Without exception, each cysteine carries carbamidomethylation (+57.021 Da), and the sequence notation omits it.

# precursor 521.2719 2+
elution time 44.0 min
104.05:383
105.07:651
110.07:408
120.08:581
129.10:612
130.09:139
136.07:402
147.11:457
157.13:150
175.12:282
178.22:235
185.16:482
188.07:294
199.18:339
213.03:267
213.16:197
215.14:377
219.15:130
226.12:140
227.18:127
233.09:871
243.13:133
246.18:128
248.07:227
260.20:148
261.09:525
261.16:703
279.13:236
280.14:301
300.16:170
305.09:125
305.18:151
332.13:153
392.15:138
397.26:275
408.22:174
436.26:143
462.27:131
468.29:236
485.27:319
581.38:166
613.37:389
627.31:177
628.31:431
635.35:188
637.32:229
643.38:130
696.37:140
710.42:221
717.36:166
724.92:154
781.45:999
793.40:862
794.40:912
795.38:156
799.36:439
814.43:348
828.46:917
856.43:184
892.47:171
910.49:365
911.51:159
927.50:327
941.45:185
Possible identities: {"MEAEIAHLK": "99%"}
Mods: none
Theoretical neutral mass: 1040.5325 Da
Error: -3.1 ppm
Share of listed intensity explained: 30%
Cleavages seen: 8 of 8
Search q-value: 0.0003
Protein match: Kinectin (KTN1, Q86UP2)
Species: Homo sapiens
Cleavage: one end was not made by the enzyme
Identified fragments: 104.05 is M immonium | 110.07 is H immonium | 129.10 is y1-H2O | 130.09 is y1-NH3 | 147.11 is y1 | 233.09 is a2 | 260.20 is y2 | 261.09 is b2 | 332.13 is b3 | 397.26 is y3 | 468.29 is y4 | 581.38 is y5 | 710.42 is y6 | 781.45 is y7 | 892.47 is y8-H2O | 910.49 is y8

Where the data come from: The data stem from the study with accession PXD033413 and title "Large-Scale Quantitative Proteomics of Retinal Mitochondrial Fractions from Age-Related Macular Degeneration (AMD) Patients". Organism(s): Homo sapiens. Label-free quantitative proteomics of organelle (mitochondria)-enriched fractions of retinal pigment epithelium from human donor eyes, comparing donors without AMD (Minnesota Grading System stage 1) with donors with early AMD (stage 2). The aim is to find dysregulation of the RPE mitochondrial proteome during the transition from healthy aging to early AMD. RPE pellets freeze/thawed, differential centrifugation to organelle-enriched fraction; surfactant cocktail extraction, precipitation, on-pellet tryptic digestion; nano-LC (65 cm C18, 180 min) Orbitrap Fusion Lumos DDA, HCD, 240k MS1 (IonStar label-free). Experimental condition: material: retinal pigment epithelium, organelle-enriched fraction; clinical group: early AMD (Minnesota Grading System stage 2). Proteolytic enzyme: trypsin. Which instrument? Orbitrap Fusion Lumos.